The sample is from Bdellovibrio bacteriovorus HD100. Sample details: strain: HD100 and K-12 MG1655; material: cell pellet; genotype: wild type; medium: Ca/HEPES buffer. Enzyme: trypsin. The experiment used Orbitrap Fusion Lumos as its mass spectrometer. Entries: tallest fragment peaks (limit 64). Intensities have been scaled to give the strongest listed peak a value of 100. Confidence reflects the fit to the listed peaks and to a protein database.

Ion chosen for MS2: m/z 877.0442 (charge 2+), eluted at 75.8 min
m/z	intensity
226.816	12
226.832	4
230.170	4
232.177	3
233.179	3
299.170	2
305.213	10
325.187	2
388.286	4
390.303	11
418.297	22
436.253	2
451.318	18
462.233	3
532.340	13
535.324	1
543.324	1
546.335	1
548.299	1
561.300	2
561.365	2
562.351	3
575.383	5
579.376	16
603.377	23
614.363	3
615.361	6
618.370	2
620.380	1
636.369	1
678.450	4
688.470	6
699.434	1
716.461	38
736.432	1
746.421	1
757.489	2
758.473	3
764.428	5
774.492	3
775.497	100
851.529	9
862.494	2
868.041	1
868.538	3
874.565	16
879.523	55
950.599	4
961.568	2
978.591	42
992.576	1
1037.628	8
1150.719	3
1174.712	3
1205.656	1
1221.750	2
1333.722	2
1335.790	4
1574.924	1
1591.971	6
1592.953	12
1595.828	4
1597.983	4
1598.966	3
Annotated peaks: 451.318 is y1, 579.376 is y2, 678.450 is y3, 775.497 is y4, 874.565 is y5, 1037.628 is y6, 1150.719 is y7, 1221.750 is y8, 1335.790 is y9, 418.297 is b1, 532.340 is b2, 603.377 is b3, 716.461 is b4, 879.523 is b5, 978.591 is b6, 1174.712 is b8, 561.365 is y2-H2O, 562.351 is y2-NH3, 757.489 is y4-H2O, 758.473 is y4-NH3, 699.434 is b4-NH3, 862.494 is b5-NH3, 961.568 is b6-NH3, 390.303 is a1, 575.383 is a3, 688.470 is a4, 851.529 is a5, 950.599 is a6, 868.041 is p-H2O(2+), 868.538 is p-NH3(2+), 299.170 is internal NAL, 325.187 is internal PVQ, 462.233 is internal NALY, 305.213 is tag ion
Call: (+304.21)-INALYVPVQK(+304.21)
Estimated probability: 99%
Elemental formula: C70[13C]14H139N15[15N]4O20
Error: -3.2 ppm
Explained intensity: 82%
Bonds covered: 9 of 9
Protein: Uncharacterized protein (Bd3757, Q6MH08)
Position in protein: 148-157
Species: Bdellovibrio bacteriovorus
Measured neutral mass: 1752.074 Da
Residues the ladder does not order: none